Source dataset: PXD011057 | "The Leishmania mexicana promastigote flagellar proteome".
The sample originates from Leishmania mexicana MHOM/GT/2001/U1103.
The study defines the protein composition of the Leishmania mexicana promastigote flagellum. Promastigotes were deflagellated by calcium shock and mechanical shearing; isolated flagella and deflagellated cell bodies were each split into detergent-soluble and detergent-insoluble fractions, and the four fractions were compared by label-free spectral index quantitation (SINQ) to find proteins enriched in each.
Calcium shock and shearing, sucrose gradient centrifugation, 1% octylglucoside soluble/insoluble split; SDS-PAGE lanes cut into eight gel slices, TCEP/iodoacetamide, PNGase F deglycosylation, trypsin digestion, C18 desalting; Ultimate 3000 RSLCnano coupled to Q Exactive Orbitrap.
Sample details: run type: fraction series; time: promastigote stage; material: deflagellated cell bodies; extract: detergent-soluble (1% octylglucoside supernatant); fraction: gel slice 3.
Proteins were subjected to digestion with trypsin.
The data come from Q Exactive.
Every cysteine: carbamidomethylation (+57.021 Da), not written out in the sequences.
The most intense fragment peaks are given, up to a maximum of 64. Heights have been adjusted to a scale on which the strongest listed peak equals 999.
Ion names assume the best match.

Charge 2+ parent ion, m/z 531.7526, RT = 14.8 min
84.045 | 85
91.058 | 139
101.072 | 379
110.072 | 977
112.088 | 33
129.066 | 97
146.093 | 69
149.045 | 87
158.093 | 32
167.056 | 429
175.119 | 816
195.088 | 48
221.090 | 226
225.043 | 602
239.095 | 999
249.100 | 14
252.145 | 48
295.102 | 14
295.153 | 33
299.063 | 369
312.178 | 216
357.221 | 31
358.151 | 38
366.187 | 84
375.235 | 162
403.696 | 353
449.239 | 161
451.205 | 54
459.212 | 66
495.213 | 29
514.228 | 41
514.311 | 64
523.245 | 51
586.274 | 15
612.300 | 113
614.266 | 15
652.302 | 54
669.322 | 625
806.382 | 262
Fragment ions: 175.119 is y1, 312.178 is y2, 449.239 is y3, 612.300 is y4, 669.322 is y5, 806.382 is y6, 403.696 is y6 2+, 129.066 is b2, 451.205 is b5, 614.266 is b6, 158.093 is y1-NH3, 295.153 is y2-NH3, 652.302 is y5-NH3, 459.212 is y7-NH3 2+, 101.072 is a2, 586.274 is a6, 523.245 is precursor-NH3 2+, 195.088 is int(HG), 221.090 is int(GY), 358.151 is int(HGY), 495.213 is int(HGYH), 84.045 is Q-NH3 immonium, 110.072 is H immonium, 112.088 is R-NH3 immonium
Candidate: AGQHGYHHR, 0.99
PTMs: none
Mass error: +0.3 ppm
Explained intensity: 60%
Bonds covered: 7 of 8
Residues whose order the peaks leave open: A1-G2